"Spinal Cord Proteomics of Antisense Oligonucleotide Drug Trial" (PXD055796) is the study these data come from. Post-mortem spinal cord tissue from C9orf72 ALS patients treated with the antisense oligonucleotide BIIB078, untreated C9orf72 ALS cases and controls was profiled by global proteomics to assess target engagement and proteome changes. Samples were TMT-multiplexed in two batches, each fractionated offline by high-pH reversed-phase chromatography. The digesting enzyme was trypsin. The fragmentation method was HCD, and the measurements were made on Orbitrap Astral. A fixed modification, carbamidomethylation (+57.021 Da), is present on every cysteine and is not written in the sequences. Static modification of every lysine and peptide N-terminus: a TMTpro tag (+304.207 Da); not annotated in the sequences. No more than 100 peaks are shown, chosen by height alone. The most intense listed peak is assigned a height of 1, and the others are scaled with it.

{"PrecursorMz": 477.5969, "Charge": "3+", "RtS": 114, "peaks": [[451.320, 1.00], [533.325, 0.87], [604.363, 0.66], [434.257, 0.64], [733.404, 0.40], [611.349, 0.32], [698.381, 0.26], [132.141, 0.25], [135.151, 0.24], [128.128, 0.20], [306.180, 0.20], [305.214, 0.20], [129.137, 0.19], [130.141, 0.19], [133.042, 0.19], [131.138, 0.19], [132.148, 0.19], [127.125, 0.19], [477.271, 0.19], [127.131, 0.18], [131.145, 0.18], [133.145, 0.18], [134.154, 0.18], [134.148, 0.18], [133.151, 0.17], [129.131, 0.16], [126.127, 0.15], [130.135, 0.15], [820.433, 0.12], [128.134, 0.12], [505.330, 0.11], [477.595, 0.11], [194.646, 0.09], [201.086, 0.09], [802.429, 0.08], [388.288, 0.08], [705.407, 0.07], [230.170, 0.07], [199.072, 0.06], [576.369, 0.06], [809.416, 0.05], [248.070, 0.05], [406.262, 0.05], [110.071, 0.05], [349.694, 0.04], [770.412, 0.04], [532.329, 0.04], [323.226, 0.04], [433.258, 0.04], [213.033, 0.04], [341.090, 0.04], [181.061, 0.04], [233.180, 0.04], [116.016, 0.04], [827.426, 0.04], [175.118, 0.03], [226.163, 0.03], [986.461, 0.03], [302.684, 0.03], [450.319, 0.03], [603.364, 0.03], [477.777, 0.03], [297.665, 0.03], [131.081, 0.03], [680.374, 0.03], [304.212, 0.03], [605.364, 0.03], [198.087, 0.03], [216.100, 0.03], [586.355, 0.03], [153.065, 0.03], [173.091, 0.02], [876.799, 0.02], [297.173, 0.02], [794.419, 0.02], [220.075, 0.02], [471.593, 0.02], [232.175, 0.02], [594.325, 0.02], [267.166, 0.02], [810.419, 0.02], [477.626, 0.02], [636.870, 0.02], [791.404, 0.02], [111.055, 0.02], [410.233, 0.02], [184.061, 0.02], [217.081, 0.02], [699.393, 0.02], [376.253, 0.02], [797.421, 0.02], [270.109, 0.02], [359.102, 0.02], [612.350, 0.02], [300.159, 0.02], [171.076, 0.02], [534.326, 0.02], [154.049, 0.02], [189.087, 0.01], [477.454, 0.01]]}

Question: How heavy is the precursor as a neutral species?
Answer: Take the m/z, subtract 1.00728, multiply what remains by 3, and you get 1429.769 Da.

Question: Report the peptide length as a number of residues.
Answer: 7 residues long.

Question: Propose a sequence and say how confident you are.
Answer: EVAESCK - 0.95

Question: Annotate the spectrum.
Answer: 451.320 -> y1, 226.163 -> y1++, 611.349 -> y2, 306.180 -> y2++, 698.381 -> y3, 349.694 -> y3++, 827.426 -> y4, 300.159 -> y5+++, 434.257 -> b1, 533.325 -> b2, 604.363 -> b3, 733.404 -> b4, 820.433 -> b5, 594.325 -> y2-NH3, 297.665 -> y2-NH3++, 680.374 -> y3-H2O, 809.416 -> y4-H2O, 586.355 -> b3-H2O, 802.429 -> b5-H2O, 406.262 -> a1, 505.330 -> a2, 576.369 -> a3, 705.407 -> a4, 471.593 -> parent-H2O+++, 477.595 -> parent+++, 173.091 -> int(AE-CO), 189.087 -> int(ES-CO), 199.072 -> int(ES-H2O), 201.086 -> int(AE), 217.081 -> int(ES), 220.075 -> int(SC-CO), 248.070 -> int(SC), 133.042 -> imm. C(cam), 305.214 -> cleaved tag, 126.127 -> tag reporter, 127.125 -> tag reporter, 127.131 -> tag reporter, 128.128 -> tag reporter, 128.134 -> tag reporter, 129.131 -> tag reporter, 129.137 -> tag reporter, 130.135 -> tag reporter, 130.141 -> tag reporter, 131.138 -> tag reporter, 131.145 -> tag reporter, 132.141 -> tag reporter, 132.148 -> tag reporter, 133.145 -> tag reporter, 133.151 -> tag reporter, 134.148 -> tag reporter, 134.154 -> tag reporter, 135.151 -> tag reporter, 534.326 -> b2 M+1, 605.364 -> b3 M+1, 612.350 -> y2 M+1, 810.419 -> y4-H2O M+1